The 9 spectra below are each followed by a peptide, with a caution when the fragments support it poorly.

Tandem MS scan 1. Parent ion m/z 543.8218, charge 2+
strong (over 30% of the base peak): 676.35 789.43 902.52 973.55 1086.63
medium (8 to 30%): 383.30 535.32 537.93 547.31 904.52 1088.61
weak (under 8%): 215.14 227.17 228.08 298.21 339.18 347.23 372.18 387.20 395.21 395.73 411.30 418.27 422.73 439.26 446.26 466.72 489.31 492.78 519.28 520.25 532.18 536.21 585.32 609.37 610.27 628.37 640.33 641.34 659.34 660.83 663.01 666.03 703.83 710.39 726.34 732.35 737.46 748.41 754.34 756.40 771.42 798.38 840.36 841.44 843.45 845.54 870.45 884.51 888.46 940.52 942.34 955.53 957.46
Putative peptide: IALLEEAK[Lactyl]K (prob. 85%)
Elemental formula: C49H87N11O16 | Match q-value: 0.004 | Organism: Mus musculus | Measured neutral mass: 1085.629 Da | Order not fixed by the main ion series: none
Marked peaks: y2 at 347.23, y3 at 418.27, y4 at 547.31, y5 at 676.35, y6 at 789.43, y7 at 902.52, y8 at 973.55, b3 at 298.21, b4 at 411.30, b8 at 940.52, y6-H2O at 771.42, y7-H2O at 884.51, y8-H2O at 955.53, a4 at 383.30, precursor at 1086.63, int(LL) at 227.17

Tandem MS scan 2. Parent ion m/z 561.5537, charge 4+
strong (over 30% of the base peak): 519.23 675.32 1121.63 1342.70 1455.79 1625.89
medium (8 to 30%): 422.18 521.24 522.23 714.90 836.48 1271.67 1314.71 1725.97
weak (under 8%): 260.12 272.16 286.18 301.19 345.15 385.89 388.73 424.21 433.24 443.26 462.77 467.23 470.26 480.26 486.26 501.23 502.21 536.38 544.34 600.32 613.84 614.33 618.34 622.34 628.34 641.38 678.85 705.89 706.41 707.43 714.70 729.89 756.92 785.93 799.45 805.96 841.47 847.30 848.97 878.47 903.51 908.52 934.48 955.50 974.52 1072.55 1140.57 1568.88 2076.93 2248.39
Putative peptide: ANK[hydroxyisobutyryl]HHFLHSLALLGVPSC[Carbamidomethyl]R (prob. 35%)
Measured neutral mass: 2242.186 Da
Marked peaks: y3 at 422.18, y4 at 519.23, y4++ at 260.12, y6 at 675.32, b7 at 934.48, b10 at 1271.67, b11 at 1342.70, b12 at 1455.79, b13 at 1568.88, b14 at 1625.89, y4-H2O at 501.23, y4-NH3 at 502.21, y9-NH3 at 955.50, b9-H2O at 1140.57, a11 at 1314.71, int(SLA) at 272.16

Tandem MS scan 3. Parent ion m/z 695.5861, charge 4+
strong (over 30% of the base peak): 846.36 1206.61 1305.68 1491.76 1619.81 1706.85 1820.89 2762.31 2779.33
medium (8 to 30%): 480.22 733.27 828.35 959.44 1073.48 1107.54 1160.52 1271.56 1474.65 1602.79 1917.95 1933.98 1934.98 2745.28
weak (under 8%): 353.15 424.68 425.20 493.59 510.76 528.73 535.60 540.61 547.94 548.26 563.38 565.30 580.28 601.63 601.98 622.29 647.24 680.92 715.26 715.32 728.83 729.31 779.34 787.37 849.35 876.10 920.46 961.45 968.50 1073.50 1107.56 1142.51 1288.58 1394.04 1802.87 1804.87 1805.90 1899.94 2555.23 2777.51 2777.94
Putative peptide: no reliable match
Measured neutral mass: 2778.315 Da

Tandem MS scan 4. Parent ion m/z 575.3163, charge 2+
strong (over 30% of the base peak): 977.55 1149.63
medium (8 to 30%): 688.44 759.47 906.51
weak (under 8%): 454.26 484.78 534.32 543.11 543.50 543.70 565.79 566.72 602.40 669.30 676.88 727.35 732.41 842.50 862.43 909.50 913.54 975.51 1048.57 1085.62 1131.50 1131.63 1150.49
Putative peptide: TAAM[Oxidation]ASK[hydroxyisobutyryl]VIR (prob. 85%)
Elemental formula: C48H88N14O16S | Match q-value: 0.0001 | Organism: Mus musculus | Measured neutral mass: 1148.618 Da | Order not fixed by the main ion series: S6-V8
Marked peaks: y5 at 688.44, y6 at 759.47, y7 at 906.51, y8 at 977.55, y9 at 1048.57, b8 at 862.43, b9 at 975.51, y8-CH4SO at 913.54, precursor at 1149.63

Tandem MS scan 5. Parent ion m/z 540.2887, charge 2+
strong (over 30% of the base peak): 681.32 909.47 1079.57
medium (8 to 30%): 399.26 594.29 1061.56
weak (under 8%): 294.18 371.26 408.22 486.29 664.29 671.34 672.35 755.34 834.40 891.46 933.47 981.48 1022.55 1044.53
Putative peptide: unassigned
Measured neutral mass: 1078.563 Da

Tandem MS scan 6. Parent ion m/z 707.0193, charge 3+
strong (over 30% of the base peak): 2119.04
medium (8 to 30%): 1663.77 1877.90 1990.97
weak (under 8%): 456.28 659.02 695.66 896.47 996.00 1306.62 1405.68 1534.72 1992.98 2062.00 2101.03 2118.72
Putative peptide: GALK[hydroxyisobutyryl]EEVASHDQEVEHVR (prob. 40%)
Measured neutral mass: 2118.036 Da
Marked peaks: y7 at 896.47, y11 at 1306.62, y12 at 1405.68, y13 at 1534.72, y14 at 1663.77, y15 at 1877.90, y16 at 1990.97, y16++ at 996.00, y17 at 2062.00, b4 at 456.28, precursor at 2119.04

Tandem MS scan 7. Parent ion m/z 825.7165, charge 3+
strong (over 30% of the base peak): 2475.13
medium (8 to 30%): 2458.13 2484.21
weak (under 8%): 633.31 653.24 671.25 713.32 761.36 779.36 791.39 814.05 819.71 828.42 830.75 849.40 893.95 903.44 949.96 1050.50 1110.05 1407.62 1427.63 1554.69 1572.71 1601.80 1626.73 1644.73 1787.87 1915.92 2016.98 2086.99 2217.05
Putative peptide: EEEATEWQHK[hydroxyisobutyryl]AFAAQEDLEK (prob. 40%)
Measured neutral mass: 2474.128 Da
Marked peaks: y5 at 633.31, y6 at 761.36, y8 at 903.44, y9 at 1050.50, y14++ at 893.95, y15 at 1915.92, y16 at 2016.98, y18 at 2217.05, b11++ at 713.32, b12 at 1572.71, y15-NH3++ at 949.96, b6-H2O at 671.25, b11-H2O at 1407.62, b12-H2O at 1554.69, b13-NH3 at 1626.73, precursor-H2O+++ at 819.71, precursor at 2475.13

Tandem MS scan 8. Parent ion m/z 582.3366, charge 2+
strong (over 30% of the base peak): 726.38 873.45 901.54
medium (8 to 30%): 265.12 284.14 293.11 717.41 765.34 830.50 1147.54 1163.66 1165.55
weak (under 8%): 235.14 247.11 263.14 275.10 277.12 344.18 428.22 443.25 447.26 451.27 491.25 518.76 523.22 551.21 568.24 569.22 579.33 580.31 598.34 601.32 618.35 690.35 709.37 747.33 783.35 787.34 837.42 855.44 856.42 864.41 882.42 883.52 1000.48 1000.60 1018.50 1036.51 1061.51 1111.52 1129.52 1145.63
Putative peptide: YVALVQEK[hydroxyisobutyryl]K (prob. 75%); or YVALVQEKK[hydroxyisobutyryl] (prob. 10%)
The site of the modification is ambiguous.
Organism: Mus musculus | Measured neutral mass: 1162.659 Da
Marked peaks (first sequence): y4 at 618.35, y5 at 717.41, y6 at 830.50, y7 at 901.54, y7++ at 451.27, y8 at 1000.60, b2 at 263.14, b4 at 447.26, y4-NH3 at 601.32, y7-H2O at 883.52, a2 at 235.14, precursor at 1163.66

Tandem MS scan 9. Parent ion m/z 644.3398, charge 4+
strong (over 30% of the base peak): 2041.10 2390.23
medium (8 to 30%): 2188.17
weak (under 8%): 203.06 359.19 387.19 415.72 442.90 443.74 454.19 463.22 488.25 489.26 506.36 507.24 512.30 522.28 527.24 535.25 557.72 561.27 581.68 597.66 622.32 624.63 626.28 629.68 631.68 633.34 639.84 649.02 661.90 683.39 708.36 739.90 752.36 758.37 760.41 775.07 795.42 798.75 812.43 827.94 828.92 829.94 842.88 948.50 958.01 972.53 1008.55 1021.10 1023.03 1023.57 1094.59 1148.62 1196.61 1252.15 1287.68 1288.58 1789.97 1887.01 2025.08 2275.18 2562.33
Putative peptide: ALDSFPGPPK[hydroxyisobutyryl]HWLFGHALEIQK (prob. 25%); or ALDSFPGPPKHWLFGHALEIQK[hydroxyisobutyryl] (prob. 15%)
The site of the modification is ambiguous.
Measured neutral mass: 2573.330 Da
Marked peaks (first sequence): y12++ at 739.90, y14 at 1789.97, y15 at 1887.01, y15+++ at 629.68, y16++ at 972.53, y17 at 2041.10, y18 at 2188.17, y18++ at 1094.59, y19 at 2275.18, y20 at 2390.23, y21++ at 1252.15, b4 at 387.19, a4 at 359.19, precursor-H2O++++ at 639.84, precursor++ at 1287.68

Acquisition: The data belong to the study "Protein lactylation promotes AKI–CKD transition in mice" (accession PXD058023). Source organism: Mus musculus. Protein cleavage by trypsin. Instrument for these spectra: timsTOF Pro. The software merged each recognised isotope cluster into one peak at charge 1.